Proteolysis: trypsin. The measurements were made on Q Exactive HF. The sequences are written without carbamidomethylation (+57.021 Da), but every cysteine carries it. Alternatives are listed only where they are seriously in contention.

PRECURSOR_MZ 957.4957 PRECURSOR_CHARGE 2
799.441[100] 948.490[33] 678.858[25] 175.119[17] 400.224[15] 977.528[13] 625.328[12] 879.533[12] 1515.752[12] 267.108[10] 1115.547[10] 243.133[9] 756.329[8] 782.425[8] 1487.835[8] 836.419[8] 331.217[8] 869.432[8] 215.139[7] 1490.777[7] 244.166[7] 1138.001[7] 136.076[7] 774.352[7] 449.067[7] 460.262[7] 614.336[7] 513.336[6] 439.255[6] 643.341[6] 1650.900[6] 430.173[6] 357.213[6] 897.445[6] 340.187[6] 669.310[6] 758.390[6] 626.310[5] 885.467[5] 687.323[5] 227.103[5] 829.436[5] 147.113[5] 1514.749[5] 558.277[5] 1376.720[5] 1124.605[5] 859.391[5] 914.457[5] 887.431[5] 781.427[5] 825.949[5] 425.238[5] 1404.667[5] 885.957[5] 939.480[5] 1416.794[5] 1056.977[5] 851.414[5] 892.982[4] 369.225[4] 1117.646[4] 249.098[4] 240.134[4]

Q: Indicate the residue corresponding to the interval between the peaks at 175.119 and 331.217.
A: The gap is 156.098, which matches arginine (R), residue mass 156.101.

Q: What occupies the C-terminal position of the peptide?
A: Arginine, written R.

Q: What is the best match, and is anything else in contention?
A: ELVTDESIIDPIEERR, confident

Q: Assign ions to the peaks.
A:
  175.119 y1
  215.139 a2
  243.133 b2
  331.217 y2
  340.187 internal-PIE
  425.238 b4-H2O
  439.255 internal-IIDP
  460.262 y3
  558.277 b5
  614.336 y10++
  625.328 internal-PIEER
  669.310 b6-H2O
  678.858 y11++
  687.323 b6
  756.329 b7-H2O
  774.352 b7
  781.427 y6-H2O
  782.425 y6-NH3
  799.441 y6
  836.419 y14++
  869.432 b8-H2O
  887.431 b8
  892.982 y15++
  897.445 y7-NH3
  914.457 y7
  948.490 precursor-H2O++
  1115.547 b10

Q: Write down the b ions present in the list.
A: b2, b5, b6, b7, b8 and b10.

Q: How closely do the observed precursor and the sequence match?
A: A theoretical m/z of 957.4944 puts the error at +1.4 ppm.

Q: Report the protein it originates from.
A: Moesin/ezrin/radixin homolog 1 (A0A7M7TEJ8), residues 529 to 544 (other genes whose proteins hold it: 7).

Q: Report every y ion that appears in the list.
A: y1, y2, y3, y6, y7, y10, y11, y14 and y15.